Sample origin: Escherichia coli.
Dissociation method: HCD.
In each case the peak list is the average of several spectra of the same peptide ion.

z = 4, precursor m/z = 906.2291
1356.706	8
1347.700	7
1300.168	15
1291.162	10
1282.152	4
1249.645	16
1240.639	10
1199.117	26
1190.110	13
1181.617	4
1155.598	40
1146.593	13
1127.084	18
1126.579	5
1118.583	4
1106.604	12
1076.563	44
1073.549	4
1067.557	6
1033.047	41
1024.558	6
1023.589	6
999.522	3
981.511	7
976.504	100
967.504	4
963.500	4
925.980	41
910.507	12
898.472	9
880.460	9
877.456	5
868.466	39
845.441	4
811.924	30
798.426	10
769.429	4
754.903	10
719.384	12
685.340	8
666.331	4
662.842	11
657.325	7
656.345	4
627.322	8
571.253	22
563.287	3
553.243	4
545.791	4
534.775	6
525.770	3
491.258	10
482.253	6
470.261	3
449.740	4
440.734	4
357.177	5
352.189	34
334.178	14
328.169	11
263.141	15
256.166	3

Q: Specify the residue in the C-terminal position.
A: R, arginine.

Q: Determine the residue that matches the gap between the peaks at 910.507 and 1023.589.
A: The two peaks differ by 113.082; this matches leucine or isoleucine (L/I), residue mass 113.084.

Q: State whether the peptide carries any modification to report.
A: No.

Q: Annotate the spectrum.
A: y9 = 877.456, y11^2 = 545.791, y12^2 = 627.322, y13^2 = 662.842, y14^2 = 719.384, y15^2 = 754.903, y16^2 = 811.924, y17^2 = 868.466, y18^2 = 925.980, y19^2 = 976.504, y20^2 = 1033.047, y21^2 = 1076.563, y22^2 = 1127.084, y23^2 = 1155.598, y24^2 = 1199.117, y25^2 = 1249.645, y26^2 = 1300.168, y27^2 = 1356.706, b8 = 910.507, b9 = 1023.589, y11-NH3 = 1073.549, y19-H2O^2 = 967.504, y21-H2O^2 = 1067.557, y22-NH3^2 = 1118.583, y23-H2O^2 = 1146.593, y24-H2O^2 = 1190.110, y25-H2O^2 = 1240.639, y26-H2O^2 = 1291.162, y27-H2O^2 = 1347.700, ALA internal = 256.166, PMV internal = 328.169, QDI internal = 357.177, QDIL internal = 470.261, PMVQD internal = 571.253

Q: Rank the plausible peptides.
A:
#1 ILPMVQDILTTSGTSLTDINALAYGRGPGSFTGVR (99%)

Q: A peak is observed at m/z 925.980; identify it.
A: The identity of the m/z 925.980 peak is y18^2: the last 18 residues (DINALAYGRGPGSFTGVR), charge 2+.

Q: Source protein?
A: tRNA threonylcarbamoyladenosine biosynthesis protein TsaB (tsaB, P76256), residues 38 to 72.

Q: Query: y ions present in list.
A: y9, y11, y12, y13, y14, y15, y16, y17, y18, y19, y20, y21, y22, y23, y24, y25, y26 and y27.

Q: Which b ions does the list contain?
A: b8 and b9.